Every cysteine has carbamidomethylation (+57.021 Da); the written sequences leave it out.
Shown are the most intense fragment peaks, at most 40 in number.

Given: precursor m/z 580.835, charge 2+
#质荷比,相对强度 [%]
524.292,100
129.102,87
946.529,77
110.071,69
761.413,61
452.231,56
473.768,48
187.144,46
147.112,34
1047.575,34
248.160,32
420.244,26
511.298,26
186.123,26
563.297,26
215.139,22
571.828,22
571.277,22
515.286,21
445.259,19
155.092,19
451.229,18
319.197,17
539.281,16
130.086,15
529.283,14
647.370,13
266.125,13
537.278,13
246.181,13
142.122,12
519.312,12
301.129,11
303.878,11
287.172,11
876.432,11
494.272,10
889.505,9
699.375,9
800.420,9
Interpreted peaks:
y1 +K	147.112
y2 +T	248.160
y3 +A	319.197
y4 +T	420.244
y5 +V	519.312
y6 +Q	647.370
y7 +N	761.413
y8 +K	889.505
y8(2+)	445.259
y9 +G	946.529
y9(2+)	473.768
y10 +T	1047.575
y10(2+)	524.292
b2 +IT	215.139
y1-18	129.102
y1-17	130.086
y10-18(2+)	515.286
a2	187.144
p-18(2+)	571.828
int GK	186.123
int TGK	287.172
Best hit: ITGKNQVTATK (prob. 0.99)
Formula: C49H89N15O17
Calculated mass: 1159.6561 Da
Intensity explained: 66%
Bonds covered: 10 of 10
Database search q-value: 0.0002

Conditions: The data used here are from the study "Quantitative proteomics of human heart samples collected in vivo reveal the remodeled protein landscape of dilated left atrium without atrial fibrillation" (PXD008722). The sample originates from Homo sapiens. The sample: material: right atrium biopsy; clinical group: mitral valve regurgitation; fraction: 3. Enzyme: trypsin. Instrument = Q Exactive; fragmentation = HCD.